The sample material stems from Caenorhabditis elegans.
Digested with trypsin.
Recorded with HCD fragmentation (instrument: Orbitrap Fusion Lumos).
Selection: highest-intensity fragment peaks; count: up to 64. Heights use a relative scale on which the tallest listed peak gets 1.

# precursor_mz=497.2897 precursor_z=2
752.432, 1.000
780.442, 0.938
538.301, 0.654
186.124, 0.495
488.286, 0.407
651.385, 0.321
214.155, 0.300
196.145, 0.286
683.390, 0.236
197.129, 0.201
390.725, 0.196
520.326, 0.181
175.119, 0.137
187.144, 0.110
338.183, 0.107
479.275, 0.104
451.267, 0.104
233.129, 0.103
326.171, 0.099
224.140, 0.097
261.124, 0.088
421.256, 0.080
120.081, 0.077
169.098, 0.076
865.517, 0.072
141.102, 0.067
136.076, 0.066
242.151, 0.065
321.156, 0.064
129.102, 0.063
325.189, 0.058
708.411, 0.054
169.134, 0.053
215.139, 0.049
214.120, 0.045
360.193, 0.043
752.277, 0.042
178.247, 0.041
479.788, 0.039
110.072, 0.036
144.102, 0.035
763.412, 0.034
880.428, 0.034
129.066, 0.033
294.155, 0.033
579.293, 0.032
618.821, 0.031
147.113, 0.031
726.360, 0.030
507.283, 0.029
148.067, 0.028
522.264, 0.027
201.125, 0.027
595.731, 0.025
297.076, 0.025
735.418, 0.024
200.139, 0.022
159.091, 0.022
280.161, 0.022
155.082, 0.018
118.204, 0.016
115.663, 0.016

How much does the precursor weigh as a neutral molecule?
By the relation M = (m/z − 1.00728) × 2, M is 992.565 Da.

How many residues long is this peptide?
A total of 8 residues.

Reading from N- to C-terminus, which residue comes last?
Arginine, R.

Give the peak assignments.
752.43 [y6], 538.30 [y4], 488.29 [precursor-18^2+], 651.39 [y5], 214.16 [a2], 197.13 [int(IT-18)], 175.12 [y1], 187.14 [int(IT-28)], 338.18 [y2], 451.27 [y3], 326.17 [b3-17], 224.14 [b2-18], 865.52 [y7], 136.08 [Imm-Y], 242.15 [b2], 321.16 [y2-17], 325.19 [b3-18], 215.14 [int(IT)], 201.13 [int(LS)]

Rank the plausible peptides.
QITLSLYR
Confidence in the match: high
Further peaks fit a co-eluting peptide: NVPYVFVR, charge 2, m/z 497.28; its peaks: 214.12 [b2], 421.26 [y3], 520.33 [y4], 683.39 [y5], 780.44 [y6]